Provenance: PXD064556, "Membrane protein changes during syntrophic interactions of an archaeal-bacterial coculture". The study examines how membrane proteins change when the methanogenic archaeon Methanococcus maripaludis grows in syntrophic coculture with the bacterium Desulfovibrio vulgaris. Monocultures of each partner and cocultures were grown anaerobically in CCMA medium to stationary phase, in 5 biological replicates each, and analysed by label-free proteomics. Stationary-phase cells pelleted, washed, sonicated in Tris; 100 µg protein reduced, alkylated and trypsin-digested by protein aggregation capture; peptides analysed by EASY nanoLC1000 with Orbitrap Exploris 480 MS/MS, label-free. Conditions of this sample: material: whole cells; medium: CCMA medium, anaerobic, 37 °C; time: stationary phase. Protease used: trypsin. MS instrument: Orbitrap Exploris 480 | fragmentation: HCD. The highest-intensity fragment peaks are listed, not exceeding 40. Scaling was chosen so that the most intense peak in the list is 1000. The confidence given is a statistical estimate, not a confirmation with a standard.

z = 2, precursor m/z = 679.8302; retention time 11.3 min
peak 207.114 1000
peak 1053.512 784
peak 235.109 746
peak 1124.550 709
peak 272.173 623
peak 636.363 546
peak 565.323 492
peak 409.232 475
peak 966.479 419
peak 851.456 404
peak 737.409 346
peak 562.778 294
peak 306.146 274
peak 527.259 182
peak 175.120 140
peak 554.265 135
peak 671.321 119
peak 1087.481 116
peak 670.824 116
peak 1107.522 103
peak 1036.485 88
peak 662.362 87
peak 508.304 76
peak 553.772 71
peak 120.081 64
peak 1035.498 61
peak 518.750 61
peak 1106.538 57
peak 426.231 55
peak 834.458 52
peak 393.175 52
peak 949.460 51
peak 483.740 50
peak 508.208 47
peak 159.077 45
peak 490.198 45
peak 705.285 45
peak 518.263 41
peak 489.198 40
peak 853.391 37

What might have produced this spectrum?
SFASDNTAGVHPR
Confidence in the match: 99%
Other possibilities: none in contention

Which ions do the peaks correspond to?
175.120 → y1
272.173 → y2
409.232 → y3
508.304 → y4
565.323 → y5
636.363 → y6
737.409 → y7
851.456 → y8
426.231 → y8++
966.479 → y9
483.740 → y9++
1053.512 → y10
527.259 → y10++
1124.550 → y11
562.778 → y11++
235.109 → b2
306.146 → b3
393.175 → b4
508.208 → b5
1087.481 → b11
949.460 → y9-NH3
1035.498 → y10-H2O
1036.485 → y10-NH3
518.750 → y10-NH3++
1106.538 → y11-H2O
1107.522 → y11-NH3
553.772 → y11-H2O++
554.265 → y11-NH3++
490.198 → b5-H2O
705.285 → b7-H2O
207.114 → a2
670.824 → precursor-H2O++
671.321 → precursor-NH3++
159.077 → int. AS
120.081 → imm F

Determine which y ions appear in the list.
y1, y2, y3, y4, y5, y6, y7, y8, y9, y10 and y11.

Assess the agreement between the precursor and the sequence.
Against the calculated m/z of 679.8260, the error is +6.2 ppm.